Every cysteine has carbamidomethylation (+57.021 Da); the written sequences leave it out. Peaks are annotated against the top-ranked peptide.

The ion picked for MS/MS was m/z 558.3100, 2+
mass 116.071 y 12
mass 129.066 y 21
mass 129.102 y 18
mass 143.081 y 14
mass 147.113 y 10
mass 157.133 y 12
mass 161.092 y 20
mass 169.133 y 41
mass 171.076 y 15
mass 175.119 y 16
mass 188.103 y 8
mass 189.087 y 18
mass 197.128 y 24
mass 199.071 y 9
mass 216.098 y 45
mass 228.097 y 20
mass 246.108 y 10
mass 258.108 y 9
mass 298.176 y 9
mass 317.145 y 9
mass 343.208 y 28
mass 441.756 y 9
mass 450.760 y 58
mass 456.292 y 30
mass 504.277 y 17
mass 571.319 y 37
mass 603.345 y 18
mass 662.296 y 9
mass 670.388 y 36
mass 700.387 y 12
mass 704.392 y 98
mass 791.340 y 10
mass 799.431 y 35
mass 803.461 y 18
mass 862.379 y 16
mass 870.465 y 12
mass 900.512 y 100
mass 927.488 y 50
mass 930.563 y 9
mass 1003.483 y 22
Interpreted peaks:
m/z 175.12: y1+
m/z 504.28: y4+
m/z 603.35: y5+
m/z 704.39: y6+
m/z 803.46: y7+
m/z 900.51: y8+
m/z 450.76: y8++
m/z 216.10: b2+
m/z 441.76: y8-H2O++
m/z 199.07: b2-NH3+
m/z 188.10: a2+
m/z 169.13: int(PV-CO)
m/z 197.13: int(PV)
m/z 298.18: int(PVT)
Possible peptides: {"TNPVTVEVTR": 0.90}
PTMs: none
Chemical formula: C47H82N14O17
Calculated monoisotopic mass: 1114.5982 Da
Precursor error: +6.5 ppm
Precursor neutral mass: 1114.605 Da
Apparently also in the isolation window: VTKEELLAEEEGEAK [z=3] - y1+ 147.11, y6+ 662.30, b6+ 700.39, y7+ 791.34, y8+ 862.38

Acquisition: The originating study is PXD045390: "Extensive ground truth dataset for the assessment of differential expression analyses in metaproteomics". Enzyme: trypsin. Spectra were acquired by HCD fragmentation; the instrument was Orbitrap Exploris 480.